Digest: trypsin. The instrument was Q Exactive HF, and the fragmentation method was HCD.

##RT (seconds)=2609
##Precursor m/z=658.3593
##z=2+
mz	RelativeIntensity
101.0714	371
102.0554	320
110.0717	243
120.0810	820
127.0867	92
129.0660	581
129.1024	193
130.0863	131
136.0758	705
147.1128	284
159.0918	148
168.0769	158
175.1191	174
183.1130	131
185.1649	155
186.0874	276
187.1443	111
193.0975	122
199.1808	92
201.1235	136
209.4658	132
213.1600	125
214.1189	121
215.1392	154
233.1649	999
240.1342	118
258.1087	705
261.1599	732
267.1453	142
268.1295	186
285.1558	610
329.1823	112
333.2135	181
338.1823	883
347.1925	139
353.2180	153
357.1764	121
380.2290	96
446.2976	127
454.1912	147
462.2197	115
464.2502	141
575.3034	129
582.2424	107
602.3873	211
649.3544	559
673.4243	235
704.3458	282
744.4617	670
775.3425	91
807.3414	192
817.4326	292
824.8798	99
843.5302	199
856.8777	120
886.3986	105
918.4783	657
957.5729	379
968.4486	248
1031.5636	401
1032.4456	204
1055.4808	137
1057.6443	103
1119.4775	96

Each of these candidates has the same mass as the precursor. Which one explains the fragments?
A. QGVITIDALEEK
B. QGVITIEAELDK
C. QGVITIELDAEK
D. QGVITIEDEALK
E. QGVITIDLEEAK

Option C, QGVITIELDAEK. The b and y ion matches total 7 for A, 8 for B, 10 for C, 8 for D and 8 for E.

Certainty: 0.99
Fragment annotation: a1 at 101.0714, Imm-E at 102.0554, y1-18 at 129.1024, y1-17 at 130.0863, y1 at 147.1128, b2-18 at 168.0769, b2 at 186.0874, b3-18 at 267.1453, b3-17 at 268.1295, b3 at 285.1558, y3-18 at 329.1823, y3 at 347.1925, b4-18 at 380.2290, y4 at 462.2197, y5 at 575.3034, prec-18^2+ at 649.3544, y6 at 704.3458, y7 at 817.4326, y8 at 918.4783, y9 at 1031.5636